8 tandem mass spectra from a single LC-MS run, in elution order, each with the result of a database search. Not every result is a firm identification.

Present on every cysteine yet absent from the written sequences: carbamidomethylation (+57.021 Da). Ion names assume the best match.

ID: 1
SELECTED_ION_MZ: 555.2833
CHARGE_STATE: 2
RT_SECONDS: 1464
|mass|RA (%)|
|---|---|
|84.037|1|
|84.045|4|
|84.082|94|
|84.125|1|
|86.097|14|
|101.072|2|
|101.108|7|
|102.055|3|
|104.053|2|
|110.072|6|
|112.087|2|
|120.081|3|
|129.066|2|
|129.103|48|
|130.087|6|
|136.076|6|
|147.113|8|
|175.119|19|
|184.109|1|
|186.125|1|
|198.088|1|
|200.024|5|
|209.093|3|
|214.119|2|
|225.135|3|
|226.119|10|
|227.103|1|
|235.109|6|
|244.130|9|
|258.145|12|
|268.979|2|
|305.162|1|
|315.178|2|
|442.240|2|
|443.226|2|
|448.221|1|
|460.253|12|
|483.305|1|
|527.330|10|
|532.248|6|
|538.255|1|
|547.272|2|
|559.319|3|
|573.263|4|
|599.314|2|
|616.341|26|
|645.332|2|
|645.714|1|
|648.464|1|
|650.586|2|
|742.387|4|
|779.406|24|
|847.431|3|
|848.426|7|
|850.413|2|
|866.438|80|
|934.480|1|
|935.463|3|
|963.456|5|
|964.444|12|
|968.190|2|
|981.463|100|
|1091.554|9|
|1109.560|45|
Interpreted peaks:
  175.12 y1
  460.25 y4
  559.32 y5
  616.34 y6
  779.41 y7
  866.44 y8
  981.46 y9
  244.13 b2
  442.24 y4-18
  443.23 y4-17
  599.31 y6-17
  848.43 y8-18
  963.46 y9-18
  964.44 y9-17
  226.12 b2-18
  227.10 b2-17
  101.11 a1
  1109.56 precursor
  214.12 int. GVG
  84.05 imm E-18
  84.08 imm K-17
  102.06 imm E
  112.09 imm R-17
  136.08 imm Y
Interpretation: KN(deam)SYGVGVER
Conf.: firm
Mods: deamidation on N2 | Explained intensity: 72% | Order not shown by the fragments: G7-E9

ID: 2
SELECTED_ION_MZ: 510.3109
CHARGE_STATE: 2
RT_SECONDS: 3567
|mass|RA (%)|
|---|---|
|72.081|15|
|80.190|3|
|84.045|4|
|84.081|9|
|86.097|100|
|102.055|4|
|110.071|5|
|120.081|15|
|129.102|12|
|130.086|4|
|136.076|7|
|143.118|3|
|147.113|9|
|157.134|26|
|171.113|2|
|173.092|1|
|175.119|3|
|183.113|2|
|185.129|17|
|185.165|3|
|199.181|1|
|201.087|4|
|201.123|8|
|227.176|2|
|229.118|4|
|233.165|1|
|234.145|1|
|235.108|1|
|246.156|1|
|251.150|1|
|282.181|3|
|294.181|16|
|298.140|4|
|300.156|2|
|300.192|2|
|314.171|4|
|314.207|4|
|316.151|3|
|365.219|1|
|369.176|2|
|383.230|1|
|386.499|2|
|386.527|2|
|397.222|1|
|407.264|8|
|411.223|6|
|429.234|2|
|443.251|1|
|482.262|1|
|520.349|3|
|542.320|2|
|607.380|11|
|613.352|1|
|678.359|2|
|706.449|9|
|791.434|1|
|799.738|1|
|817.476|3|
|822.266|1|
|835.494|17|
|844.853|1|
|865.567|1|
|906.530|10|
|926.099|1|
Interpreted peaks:
  147.11 y1
  294.18 y2
  407.26 y3
  520.35 y4
  607.38 y5
  706.45 y6
  835.49 y7
  906.53 y8
  185.13 b2
  314.17 b3
  613.35 b6
  129.10 y1-18
  130.09 y1-17
  817.48 y7-18
  482.26 b5-18
  157.13 a2
  173.09 int. AE-28
  183.11 int. SL-18
  199.18 int. LL-28
  201.09 int. AE
  201.12 int. SL
  227.18 int. LL
  229.12 int. EV
  282.18 int. VSL-18
  298.14 int. EVS-18
  300.16 int. AEV
  300.19 int. VSL
  314.21 int. SLL
  316.15 int. EVS
  429.23 int. EVSL
  72.08 imm V
  84.05 imm E-18
  84.08 imm K-17
  86.10 imm L/I
  102.06 imm E
  120.08 imm F
Interpretation: LAEVSLLFK
Conf.: firm
Mods: none | Explained intensity: 85% | Termini: one end was not made by the enzyme | Order not shown by the fragments: none

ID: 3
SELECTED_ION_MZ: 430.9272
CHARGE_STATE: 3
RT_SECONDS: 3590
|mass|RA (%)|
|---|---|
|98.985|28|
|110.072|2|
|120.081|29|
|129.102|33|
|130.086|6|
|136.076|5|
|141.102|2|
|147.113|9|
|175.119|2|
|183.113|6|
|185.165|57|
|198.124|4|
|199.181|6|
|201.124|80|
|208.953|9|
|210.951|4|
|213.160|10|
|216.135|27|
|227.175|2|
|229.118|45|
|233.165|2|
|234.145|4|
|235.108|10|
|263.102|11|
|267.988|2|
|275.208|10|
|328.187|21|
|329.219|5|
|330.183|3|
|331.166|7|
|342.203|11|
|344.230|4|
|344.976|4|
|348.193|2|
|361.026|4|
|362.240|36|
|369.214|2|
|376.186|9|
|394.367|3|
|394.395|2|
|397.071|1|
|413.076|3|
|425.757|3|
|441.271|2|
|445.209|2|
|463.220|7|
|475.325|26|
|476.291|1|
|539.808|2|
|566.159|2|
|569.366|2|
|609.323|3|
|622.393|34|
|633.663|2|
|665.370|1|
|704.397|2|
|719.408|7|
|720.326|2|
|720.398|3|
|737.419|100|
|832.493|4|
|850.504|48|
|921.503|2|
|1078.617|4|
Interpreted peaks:
  147.11 y1
  275.21 y2
  362.24 y3
  475.33 y4
  622.39 y5
  737.42 y6
  369.21 y6(2+)
  850.50 y7
  425.76 y7(2+)
  1078.62 y9
  539.81 y9(2+)
  213.16 b2
  328.19 b3
  441.27 b4
  129.10 y1-18
  130.09 y1-17
  344.23 y3-18
  719.41 y6-18
  720.40 y6-17
  832.49 y7-18
  185.17 a2
  183.11 int. IS-18
  198.12 int. SK-18
  199.18 int. LL-28
  201.12 int. IS
  216.14 int. SK
  227.18 int. LL
  229.12 int. ID
  235.11 int. N(deam)F-28
  263.10 int. N(deam)F
  329.22 int. ISK
  330.18 int. FIS-18
  342.20 int. IDL
  348.19 int. FIS
  376.19 int. LN(deam)F
  463.22 int. N(deam)FIS
  476.29 int. FISK
  120.08 imm F
Interpretation: VIDLLN(deam)FISKK
Conf.: firm
Mods: deamidation on N6 | Explained intensity: 87% | Order not shown by the fragments: V1-I2

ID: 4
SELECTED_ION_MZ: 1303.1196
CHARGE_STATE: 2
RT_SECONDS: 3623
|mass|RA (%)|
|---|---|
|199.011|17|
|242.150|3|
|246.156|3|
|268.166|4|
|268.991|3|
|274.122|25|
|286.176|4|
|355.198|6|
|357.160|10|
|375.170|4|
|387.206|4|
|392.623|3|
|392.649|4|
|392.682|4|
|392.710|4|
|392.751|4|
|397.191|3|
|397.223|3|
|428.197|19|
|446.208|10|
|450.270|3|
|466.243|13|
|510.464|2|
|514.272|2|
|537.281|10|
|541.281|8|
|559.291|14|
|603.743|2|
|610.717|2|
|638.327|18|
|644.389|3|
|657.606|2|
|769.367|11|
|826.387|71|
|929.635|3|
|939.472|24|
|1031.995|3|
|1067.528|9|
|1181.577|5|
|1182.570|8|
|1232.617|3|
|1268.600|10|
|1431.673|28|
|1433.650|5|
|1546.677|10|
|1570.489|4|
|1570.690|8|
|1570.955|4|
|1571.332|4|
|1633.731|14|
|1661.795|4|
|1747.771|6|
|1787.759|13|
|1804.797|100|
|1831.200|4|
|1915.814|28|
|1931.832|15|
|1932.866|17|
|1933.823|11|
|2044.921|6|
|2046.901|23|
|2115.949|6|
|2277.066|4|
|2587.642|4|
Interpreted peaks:
  246.16 y2
  466.24 y4
  537.28 y5
  638.33 y6
  769.37 y7
  826.39 y8
  939.47 y9
  1067.53 y10
  1181.58 y11
  1268.60 y12
  1431.67 y13
  1633.73 y15
  1747.77 y16
  1804.80 y17
  1932.87 y18
  274.12 b2
  387.21 b3
  559.29 b5
  1787.76 y17-17
  1915.81 y18-17
  541.28 b5-18
  242.15 int. LQ
  268.17 int. LTA-18
  286.18 int. LTA
  357.16 int. CLT-18
  375.17 int. CLT
  446.21 int. CLTA
  1182.57 y11 13C
Interpretation: ICLTALQGNSDYSNQIGMTAGYAR selected as M+1
Conf.: firm
Mods: only the fixed ones | Explained intensity: 69% | Order not shown by the fragments: I1-C2, T4-A5, S10-D11, G21-Y22, A23-R24

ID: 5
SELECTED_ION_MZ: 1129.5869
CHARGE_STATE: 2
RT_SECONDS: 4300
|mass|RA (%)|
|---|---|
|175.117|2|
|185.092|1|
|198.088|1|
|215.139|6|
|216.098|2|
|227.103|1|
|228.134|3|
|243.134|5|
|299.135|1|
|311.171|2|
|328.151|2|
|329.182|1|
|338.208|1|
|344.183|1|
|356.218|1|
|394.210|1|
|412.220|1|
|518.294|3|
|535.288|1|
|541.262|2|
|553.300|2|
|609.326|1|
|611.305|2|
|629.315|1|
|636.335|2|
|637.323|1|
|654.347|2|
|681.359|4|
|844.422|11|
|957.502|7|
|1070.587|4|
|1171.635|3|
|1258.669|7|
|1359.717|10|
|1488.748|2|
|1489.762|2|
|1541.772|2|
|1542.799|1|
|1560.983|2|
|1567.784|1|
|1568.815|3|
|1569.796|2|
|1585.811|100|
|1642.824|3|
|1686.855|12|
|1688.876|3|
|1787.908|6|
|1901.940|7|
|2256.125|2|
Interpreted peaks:
  175.12 y1
  518.29 y4
  681.36 y5
  844.42 y6
  957.50 y7
  1070.59 y8
  1171.64 y9
  1258.67 y10
  1359.72 y11
  1488.75 y12
  1585.81 y13
  1686.86 y14
  1787.91 y15
  1901.94 y16
  243.13 b2
  356.22 b3
  338.21 b3-18
  553.30 b5-18
  654.35 b6-18
  215.14 a2
  198.09 int. NT-18
  216.10 int. NT
  227.10 int. PE
  228.13 int. LN
  311.17 int. LNT-18
  328.15 int. TPE
  329.18 int. LNT
  344.18 int. TLE
  541.26 int. IYYT
  629.32 int. PETSTL
  1489.76 y12 13C
Interpretation: EILNTTPETSTLIYYTLER selected as M+1
Conf.: firm
Mods: none | Explained intensity: 87% | Order not shown by the fragments: E1-I2, T16-E18

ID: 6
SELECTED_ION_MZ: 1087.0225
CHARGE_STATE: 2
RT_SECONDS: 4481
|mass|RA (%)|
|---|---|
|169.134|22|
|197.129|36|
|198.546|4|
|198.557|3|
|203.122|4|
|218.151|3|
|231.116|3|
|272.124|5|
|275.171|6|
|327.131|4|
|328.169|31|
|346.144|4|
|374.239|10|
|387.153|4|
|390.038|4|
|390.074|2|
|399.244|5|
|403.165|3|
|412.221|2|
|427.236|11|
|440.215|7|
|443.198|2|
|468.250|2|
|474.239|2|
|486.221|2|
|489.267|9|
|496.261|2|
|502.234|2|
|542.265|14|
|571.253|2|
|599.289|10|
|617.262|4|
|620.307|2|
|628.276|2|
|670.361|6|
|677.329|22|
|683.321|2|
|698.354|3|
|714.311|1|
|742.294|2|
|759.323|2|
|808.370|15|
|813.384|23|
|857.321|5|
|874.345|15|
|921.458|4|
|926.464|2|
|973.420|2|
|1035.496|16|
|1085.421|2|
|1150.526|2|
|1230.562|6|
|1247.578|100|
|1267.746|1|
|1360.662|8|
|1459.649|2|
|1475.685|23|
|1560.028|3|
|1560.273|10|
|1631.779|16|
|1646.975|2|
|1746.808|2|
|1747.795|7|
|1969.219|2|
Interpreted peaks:
  218.15 y2
  275.17 y3
  374.24 y4
  489.27 y5
  620.31 y6
  677.33 y7
  808.37 y8
  921.46 y9
  1035.50 y10
  1150.53 y11
  1247.58 y12
  1360.66 y13
  1475.69 y14
  1631.78 y16
  1746.81 y17
  197.13 b2
  328.17 b3
  427.24 b4
  542.27 b5
  599.29 b6
  698.35 b7
  813.38 b8
  926.46 b9
  169.13 a2
  399.24 a4
  670.36 a7
  203.12 int. VM-28
  231.12 int. VM
  272.12 int. VDG
  327.13 int. PDN
  346.14 int. MVD
  387.15 int. DGVD
  403.17 int. MVDG
  440.22 int. IPDN
  571.25 int. PDNLM
  628.28 int. PDNLMG
Interpretation: PVMVDGVDIPDNLMGMDVGAK
Conf.: firm
Mods: none | Explained intensity: 82% | Source protein: Phosphoglycerate kinase (pgk, A0A0B7GTT2) | Order not shown by the fragments: P1-V2, A20-K21

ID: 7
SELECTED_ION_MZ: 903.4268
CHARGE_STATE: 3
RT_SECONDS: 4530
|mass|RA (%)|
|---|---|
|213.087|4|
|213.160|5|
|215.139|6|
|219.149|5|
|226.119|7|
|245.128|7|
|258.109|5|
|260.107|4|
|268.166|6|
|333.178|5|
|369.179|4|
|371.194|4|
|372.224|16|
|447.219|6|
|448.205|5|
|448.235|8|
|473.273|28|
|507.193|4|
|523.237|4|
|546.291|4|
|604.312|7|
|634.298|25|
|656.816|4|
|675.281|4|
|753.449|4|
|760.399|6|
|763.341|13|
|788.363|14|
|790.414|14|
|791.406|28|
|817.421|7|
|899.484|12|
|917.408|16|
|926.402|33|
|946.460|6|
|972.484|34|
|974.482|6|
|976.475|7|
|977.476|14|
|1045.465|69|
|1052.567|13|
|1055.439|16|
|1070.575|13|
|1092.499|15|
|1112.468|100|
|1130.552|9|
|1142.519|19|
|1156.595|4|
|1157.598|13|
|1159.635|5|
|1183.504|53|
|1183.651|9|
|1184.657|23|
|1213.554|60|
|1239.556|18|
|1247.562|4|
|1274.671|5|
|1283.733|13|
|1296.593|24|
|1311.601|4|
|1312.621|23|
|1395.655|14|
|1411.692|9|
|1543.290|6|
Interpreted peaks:
  448.24 y4
  634.30 y6
  763.34 y7
  926.40 y8
  1055.44 y9
  1112.47 y10
  1183.50 y11
  1296.59 y12
  1395.66 y13
  507.19 b4
  675.28 b6
  788.36 b7
  917.41 b8
  1045.47 b9
  1142.52 b10
  1213.55 b11
  1312.62 b12
  1411.69 b13
  213.09 int. PD
  213.16 int. VL
  226.12 int. QP
  258.11 int. EQ
  268.17 int. PAV
  371.19 int. LEQ
Interpretation: YPDMPALEQPAVVLAGEYEGEAAMR selected as M+1
Conf.: good
Mods: none | Explained intensity: 57% | Source protein: Uncharacterized protein (TPHV1_80002, A0A0B7GX40) | Order not shown by the fragments: Y1-M4, P5-A6, G20-E21, A22-R25

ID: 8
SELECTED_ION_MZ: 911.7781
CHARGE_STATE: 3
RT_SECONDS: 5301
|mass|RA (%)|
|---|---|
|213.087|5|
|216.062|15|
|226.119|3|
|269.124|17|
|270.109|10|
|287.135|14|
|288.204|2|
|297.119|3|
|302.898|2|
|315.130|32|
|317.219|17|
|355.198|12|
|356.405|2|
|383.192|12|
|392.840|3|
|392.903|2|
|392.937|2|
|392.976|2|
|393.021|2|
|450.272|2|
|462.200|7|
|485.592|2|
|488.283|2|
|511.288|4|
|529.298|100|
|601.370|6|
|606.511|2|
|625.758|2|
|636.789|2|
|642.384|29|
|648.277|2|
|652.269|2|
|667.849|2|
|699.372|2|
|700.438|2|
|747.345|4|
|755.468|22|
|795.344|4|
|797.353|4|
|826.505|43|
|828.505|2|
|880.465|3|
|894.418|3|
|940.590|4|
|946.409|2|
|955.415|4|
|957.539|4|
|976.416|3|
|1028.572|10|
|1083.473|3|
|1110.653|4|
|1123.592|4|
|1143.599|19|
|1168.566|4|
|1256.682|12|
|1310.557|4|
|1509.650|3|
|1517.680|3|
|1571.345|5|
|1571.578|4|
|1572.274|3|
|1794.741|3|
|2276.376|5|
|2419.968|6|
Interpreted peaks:
  317.22 y3
  529.30 y5
  642.38 y6
  755.47 y7
  826.51 y8
  1110.65 y11
  216.06 b2
  315.13 b3
  462.20 b4
  1794.74 b16
  511.29 y5-18
  297.12 b3-18
  287.14 a3
  213.09 int. PD
  270.11 int. PDG
  383.19 int. IPDG
Interpretation: (carb)-DGVFSEFFHVNDADGNLALIPDGIK
Conf.: speculative

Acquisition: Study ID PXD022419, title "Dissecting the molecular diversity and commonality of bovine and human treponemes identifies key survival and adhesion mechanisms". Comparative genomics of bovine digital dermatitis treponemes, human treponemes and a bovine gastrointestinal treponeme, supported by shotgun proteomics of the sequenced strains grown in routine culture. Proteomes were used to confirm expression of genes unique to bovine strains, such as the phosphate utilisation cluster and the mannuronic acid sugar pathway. Conditions of this sample: organism: Treponema phagedenis; material: cell pellet. Digestion protease: trypsin. The instrument was Q Exactive.